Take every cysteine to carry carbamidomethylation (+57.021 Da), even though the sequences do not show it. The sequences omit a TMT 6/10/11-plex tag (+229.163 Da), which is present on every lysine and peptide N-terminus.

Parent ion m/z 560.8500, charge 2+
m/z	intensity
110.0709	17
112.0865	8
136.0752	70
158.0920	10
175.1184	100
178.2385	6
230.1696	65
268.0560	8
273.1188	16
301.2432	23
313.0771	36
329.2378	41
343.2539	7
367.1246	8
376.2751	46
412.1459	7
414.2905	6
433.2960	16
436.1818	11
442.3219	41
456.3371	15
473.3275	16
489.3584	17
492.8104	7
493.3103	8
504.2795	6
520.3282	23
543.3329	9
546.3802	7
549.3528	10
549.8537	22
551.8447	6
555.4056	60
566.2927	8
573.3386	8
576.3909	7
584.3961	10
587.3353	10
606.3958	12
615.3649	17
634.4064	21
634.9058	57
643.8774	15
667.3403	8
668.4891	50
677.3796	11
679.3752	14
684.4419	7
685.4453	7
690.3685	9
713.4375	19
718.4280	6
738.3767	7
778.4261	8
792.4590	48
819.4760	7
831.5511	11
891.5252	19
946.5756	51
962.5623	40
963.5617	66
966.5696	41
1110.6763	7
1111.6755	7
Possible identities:
1. IVIYIDR (0.45)
2. LVLYIDR (0.45)
Precursor neutral mass: 1119.685 Da
What each peak is (first sequence): immonium R-NH3 at 112.0865 | immonium Y at 136.0752 | y1-NH3+ at 158.0920 | y1+ at 175.1184 | intact tag at 230.1696 | y2-NH3+ at 273.1188 | b1+ at 343.2539 | b2+ at 442.3219 | prec-H2O++ at 551.8447 | b3+ at 555.4056 | y4+ at 566.2927 | y5+ at 679.3752 | b5+ at 831.5511 | b6+ at 946.5756

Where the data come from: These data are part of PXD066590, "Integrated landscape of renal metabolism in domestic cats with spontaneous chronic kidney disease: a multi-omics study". Material from Felis catus was analysed. Proteins were subjected to digestion with trypsin. Instrument = Orbitrap Fusion Lumos.